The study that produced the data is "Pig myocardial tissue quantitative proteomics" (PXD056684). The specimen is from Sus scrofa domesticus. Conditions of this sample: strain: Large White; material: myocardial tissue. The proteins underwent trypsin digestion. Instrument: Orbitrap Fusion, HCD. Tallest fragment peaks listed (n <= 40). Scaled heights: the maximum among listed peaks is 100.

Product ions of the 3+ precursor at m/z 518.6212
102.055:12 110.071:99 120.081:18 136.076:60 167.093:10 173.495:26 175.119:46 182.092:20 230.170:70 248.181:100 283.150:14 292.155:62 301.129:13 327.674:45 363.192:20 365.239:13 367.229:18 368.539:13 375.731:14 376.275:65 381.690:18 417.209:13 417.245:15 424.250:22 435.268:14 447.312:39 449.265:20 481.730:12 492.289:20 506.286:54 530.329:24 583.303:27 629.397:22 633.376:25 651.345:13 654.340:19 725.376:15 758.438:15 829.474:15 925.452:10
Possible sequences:
1) [TMT6plex]-HTDAAAEVLLER (prob. 0.99)
PTMs: a TMT 6/10/11-plex tag on the N-terminus | Theoretical neutral mass: 1552.8412 Da | Matched intensity: 48% | Bond coverage: 9 of 11 | Precursor neutral mass: 1552.842 Da | Stretches of unproven order: T2-D3, L10-E11
Identified fragments:
ion	m/z
Imm-H	110.071
cleaved tag	230.170
b3++	292.155
y1	175.119
b4++	327.674
b3	583.303
y4	530.329
y5	629.397
b5++	363.192
b4	654.340
b1	367.229
y7	829.474
y6	758.438
b5	725.376
y3	417.245
b3-H2O++	283.150
Imm-E	102.055
b7	925.452